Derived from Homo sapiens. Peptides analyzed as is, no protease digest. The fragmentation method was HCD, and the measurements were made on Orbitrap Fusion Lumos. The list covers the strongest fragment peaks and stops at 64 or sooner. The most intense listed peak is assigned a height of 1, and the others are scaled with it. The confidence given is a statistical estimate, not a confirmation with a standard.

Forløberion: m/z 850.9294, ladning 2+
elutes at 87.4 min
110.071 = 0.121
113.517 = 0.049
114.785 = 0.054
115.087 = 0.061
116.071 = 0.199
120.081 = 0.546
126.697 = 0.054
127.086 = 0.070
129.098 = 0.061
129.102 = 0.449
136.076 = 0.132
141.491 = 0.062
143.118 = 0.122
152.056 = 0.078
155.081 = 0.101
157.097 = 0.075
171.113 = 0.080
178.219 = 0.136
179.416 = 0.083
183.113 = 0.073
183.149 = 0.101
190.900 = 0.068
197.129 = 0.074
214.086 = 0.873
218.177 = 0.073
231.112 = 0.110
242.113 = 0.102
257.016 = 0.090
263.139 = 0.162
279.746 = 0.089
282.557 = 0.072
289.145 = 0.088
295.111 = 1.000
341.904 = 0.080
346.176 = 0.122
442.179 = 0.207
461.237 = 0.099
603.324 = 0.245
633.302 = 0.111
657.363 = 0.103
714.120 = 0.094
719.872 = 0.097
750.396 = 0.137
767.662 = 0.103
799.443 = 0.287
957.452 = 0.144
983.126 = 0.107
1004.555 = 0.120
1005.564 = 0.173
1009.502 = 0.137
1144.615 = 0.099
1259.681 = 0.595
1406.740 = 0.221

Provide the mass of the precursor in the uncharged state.
1699.844 Da, which is the difference m/z − 1.00728 multiplied by 2.

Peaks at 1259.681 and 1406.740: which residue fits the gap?
The two peaks differ by 147.059; this matches phenylalanine (F), residue mass 147.068.

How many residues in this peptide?
The peptide is 15 residues long.

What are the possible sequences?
{"FM[Oxidation]FPGTPLHPVPTFP": "99%"}

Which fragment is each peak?
295.111 -> b(2), 1259.681 -> y(12), 120.081 -> F immonium, 603.324 -> int(PGTPLH), 1406.740 -> y(13), 442.179 -> b(3), 116.071 -> y(1), 263.139 -> y(2), 346.176 -> y(3)-H2O, 110.071 -> H immonium, 1004.555 -> y(9), 633.302 -> b(6)-CH4SO, 231.112 -> b(2)-CH4SO, 657.363 -> y(6), 155.081 -> int(PG), 1144.615 -> y(11)-H2O, 461.237 -> y(4), 197.129 -> int(PV), 127.086 -> int(PG-CO)

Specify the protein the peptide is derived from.
Muscleblind-like protein 2 (MBNL2, Q5VZF2), residues 103 to 117.

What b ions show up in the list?
b2 and b3.

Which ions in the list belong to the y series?
y1, y2, y4, y6, y9, y12 and y13.

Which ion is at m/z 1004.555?
m/z: 1004.555 | Ion: y(9) | Description: the last 9 residues (PLHPVPTFP), charge 1+